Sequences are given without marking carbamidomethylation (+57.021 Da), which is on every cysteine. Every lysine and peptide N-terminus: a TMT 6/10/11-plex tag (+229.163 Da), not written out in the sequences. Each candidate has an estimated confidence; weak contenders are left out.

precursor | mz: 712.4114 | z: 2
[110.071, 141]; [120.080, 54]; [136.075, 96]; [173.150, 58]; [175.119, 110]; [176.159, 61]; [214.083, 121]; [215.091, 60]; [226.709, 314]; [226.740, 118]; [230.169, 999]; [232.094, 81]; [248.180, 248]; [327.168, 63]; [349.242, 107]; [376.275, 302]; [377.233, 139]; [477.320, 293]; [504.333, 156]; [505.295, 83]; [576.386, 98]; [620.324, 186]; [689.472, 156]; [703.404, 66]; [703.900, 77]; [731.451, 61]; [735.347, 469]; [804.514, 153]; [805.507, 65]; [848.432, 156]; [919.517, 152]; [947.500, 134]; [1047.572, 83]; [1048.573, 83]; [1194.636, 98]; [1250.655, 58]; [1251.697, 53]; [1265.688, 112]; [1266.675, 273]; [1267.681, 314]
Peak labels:
* 120.080 = imm(F)
* 230.169 = intact tag
* 349.242 = a(1)
* 376.275 = y(1)
* 377.233 = b(1)
* 477.320 = y(2)
* 505.295 = b(2)
* 576.386 = y(3)
* 620.324 = b(3)
* 689.472 = y(4)
* 703.404 = prec-H2O++
* 703.900 = prec-NH3++
* 735.347 = b(4)
* 804.514 = y(5)
* 805.507 = y(5) isotope
* 848.432 = b(5)
* 919.517 = y(6)
* 947.500 = b(6)
* 1047.572 = y(7)
* 1048.573 = y(7) isotope
Peptide call: FQDDLVTK
P(correct): 0.99
Alternative assignments: none found
Molecular formula: C59[13C]8H108N12[15N]2O19; Calculated mass: 1422.8124 Da; Share of listed intensity explained: 60%

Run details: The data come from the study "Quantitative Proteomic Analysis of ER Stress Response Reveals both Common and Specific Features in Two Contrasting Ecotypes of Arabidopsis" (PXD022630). Sampled organism(s): Arabidopsis thaliana. Proteins were subjected to digestion with trypsin. Acquired on Q Exactive with HCD.